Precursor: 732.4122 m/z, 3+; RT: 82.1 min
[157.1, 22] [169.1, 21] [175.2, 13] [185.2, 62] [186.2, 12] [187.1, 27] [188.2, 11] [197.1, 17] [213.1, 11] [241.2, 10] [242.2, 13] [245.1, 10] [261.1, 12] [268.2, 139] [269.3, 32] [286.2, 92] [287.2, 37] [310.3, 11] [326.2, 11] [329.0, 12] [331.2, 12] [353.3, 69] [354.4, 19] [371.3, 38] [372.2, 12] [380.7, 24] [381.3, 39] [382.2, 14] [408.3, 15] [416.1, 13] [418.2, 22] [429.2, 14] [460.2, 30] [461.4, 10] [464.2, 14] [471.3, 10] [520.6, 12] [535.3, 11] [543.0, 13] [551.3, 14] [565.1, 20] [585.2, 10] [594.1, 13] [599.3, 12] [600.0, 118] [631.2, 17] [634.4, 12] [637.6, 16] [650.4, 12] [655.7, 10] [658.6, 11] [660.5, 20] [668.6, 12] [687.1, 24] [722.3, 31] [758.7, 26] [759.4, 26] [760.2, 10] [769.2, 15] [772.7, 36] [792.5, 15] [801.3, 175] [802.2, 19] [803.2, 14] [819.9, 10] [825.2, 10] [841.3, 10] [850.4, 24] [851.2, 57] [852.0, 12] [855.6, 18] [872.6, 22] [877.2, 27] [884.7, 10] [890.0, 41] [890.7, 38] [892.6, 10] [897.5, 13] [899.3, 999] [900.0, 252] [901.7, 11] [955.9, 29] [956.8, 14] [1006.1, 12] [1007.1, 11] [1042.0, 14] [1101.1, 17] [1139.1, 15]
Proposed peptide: LATIPVGTAPFALALSPDERR (high, 99%)
Chemical formula: C99H163N27O29
Calculated monoisotopic mass: 2194.2110 Da
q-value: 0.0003
Measured neutral mass: 2194.215 Da
Fragment annotation: 460.2 (y3) | 759.4 (y6) | 872.6 (y7) | 772.7 (y14²⁺) | 801.3 (y15²⁺) | 850.4 (y16²⁺) | 899.3 (y17²⁺) | 600.0 (y17³⁺) | 185.2 (b2) | 286.2 (b3) | 890.0 (y17-H2O²⁺) | 268.2 (b3-H2O) | 381.3 (b4-H2O) | 382.2 (b4-H2O 13C) | 461.4 (y3 13C) | 760.2 (y6 13C)

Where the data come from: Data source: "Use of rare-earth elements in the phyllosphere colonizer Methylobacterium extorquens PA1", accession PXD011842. Sample source (organism): Methylorubrum extorquens PA1. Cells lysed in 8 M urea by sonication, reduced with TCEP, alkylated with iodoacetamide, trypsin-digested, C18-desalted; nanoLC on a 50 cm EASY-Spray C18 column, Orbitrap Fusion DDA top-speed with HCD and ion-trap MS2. Sample details: strain: PA1; material: bacterial cells. The protease used was trypsin. Fragmentation: HCD; instrument: Orbitrap Fusion. Fragments were measured at unit resolution, so match them within 0.5 m/z.